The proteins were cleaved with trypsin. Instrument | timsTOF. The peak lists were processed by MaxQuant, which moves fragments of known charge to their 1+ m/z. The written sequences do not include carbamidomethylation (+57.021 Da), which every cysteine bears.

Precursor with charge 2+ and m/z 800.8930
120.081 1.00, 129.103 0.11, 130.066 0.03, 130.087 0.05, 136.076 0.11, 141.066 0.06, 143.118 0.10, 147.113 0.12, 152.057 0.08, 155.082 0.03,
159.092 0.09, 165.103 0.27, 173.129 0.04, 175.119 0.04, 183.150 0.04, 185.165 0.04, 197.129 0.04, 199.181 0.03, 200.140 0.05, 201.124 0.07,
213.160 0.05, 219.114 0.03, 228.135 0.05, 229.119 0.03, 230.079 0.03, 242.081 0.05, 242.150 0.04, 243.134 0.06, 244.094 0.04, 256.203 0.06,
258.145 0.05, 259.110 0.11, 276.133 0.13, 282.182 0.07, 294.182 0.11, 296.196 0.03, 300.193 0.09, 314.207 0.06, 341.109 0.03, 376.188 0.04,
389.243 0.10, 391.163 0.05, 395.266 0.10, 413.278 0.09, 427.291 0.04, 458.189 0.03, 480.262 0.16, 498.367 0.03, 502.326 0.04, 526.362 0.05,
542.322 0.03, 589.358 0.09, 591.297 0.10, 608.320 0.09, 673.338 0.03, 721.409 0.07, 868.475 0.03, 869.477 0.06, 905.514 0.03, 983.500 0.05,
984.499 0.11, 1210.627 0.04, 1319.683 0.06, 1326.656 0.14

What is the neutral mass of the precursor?
Mass (neutral) 1599.771 Da, computed as (m/z − 1.00728) × 2.

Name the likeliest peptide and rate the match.
FQDNLDFIQWFK (0.99)

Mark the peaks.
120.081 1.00 imm(F), 129.103 0.11 y1-H2O, 130.066 0.03 ?, 130.087 0.05 y1-NH3, 136.076 0.11 ?, 141.066 0.06 ?, 143.118 0.10 ?, 147.113 0.12 y1, 152.057 0.08 ?, 155.082 0.03 ?,
159.092 0.09 imm(W), 165.103 0.27 ?, 173.129 0.04 ?, 175.119 0.04 ?, 183.150 0.04 ?, 185.165 0.04 ?, 197.129 0.04 ?, 199.181 0.03 ?, 200.140 0.05 internal-NL-CO, 201.124 0.07 internal-LD-CO,
213.160 0.05 ?, 219.114 0.03 ?, 228.135 0.05 internal-NL, 229.119 0.03 internal-LD, 230.079 0.03 internal-DN, 242.081 0.05 ?, 242.150 0.04 internal-IQ, 243.134 0.06 ?, 244.094 0.04 internal-QD, 256.203 0.06 ?,
258.145 0.05 ?, 259.110 0.11 b2-NH3, 276.133 0.13 b2, 282.182 0.07 ?, 294.182 0.11 y2, 296.196 0.03 ?, 300.193 0.09 ?, 314.207 0.06 ?, 341.109 0.03 ?, 376.188 0.04 internal-LDF,
389.243 0.10 ?, 391.163 0.05 b3, 395.266 0.10 ?, 413.278 0.09 ?, 427.291 0.04 ?, 458.189 0.03 internal-DNLD, 480.262 0.16 y3, 498.367 0.03 ?, 502.326 0.04 ?, 526.362 0.05 ?,
542.322 0.03 ?, 589.358 0.09 ?, 591.297 0.10 y4-NH3, 608.320 0.09 y4, 673.338 0.03 ?, 721.409 0.07 y5, 868.475 0.03 y6, 869.477 0.06 ?, 905.514 0.03 ?, 983.500 0.05 y7,
984.499 0.11 ?, 1210.627 0.04 y9, 1319.683 0.06 ?, 1326.656 0.14 ?

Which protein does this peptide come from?
Microtubule-associated protein RP/EB family member 2 (Mapre2, Q8R001), residues 143 to 154.

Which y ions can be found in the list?
y1, y2, y3, y4, y5, y6, y7 and y9.